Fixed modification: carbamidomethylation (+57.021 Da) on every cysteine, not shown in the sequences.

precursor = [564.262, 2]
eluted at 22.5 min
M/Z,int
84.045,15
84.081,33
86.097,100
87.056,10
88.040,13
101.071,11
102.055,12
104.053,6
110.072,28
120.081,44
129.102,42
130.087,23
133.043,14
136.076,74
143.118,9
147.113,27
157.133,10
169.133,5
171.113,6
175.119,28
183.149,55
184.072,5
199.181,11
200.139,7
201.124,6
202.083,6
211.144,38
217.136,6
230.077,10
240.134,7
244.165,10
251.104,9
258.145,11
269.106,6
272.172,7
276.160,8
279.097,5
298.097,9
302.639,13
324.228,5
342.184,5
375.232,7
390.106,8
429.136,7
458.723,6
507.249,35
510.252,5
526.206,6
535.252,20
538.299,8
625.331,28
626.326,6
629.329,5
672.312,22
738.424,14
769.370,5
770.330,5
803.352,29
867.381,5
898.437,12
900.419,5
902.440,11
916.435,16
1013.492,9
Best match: NDCLSYVTR (0.99)
Mods: only the fixed ones | Formula: C46H74N14O17S | Calculated monoisotopic mass: 1126.5077 Da | Explained intensity: 37% | Backbone bonds with an ion: 7 of 8 | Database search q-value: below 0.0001 | Source protein: HECT-type E3 ubiquitin transferase (EmuJ_000717600, A0A068YBQ1) | Position in protein: 426-434 | Species: Echinococcus multilocularis | Neutral mass: 1126.509 Da
Ion assignments: 86.097: imm L/I | 87.056: a1+ | 88.040: imm D | 133.043: imm C(cam) | 136.076: imm Y | 175.119: y1+ | 202.083: a2+ | 230.077: b2+ | 375.232: y3+ | 390.106: b3+ | 507.249: y8++ | 538.299: y4+ | 625.331: y5+ | 738.424: y6+ | 898.437: y7+ | 1013.492: y8+
Probable second peptide in the scan: LPLMHCVEK [z=2] - 147.113: y1+ | 211.144: b2+ | 324.228: b3+ | 535.252: y4+ | 672.312: y5+ | 803.352: y6+ | 916.435: y7+

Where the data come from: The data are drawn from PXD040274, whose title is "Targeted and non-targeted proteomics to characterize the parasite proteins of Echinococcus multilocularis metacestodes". The sample comes from Echinococcus multilocularis. Recorded for this sample: material: metacestode vesicle tissue; method: nanoLC C18, Q Exactive, data-dependent label-free. Enzymatic digestion was performed using trypsin. Precursor fragmentation: HCD.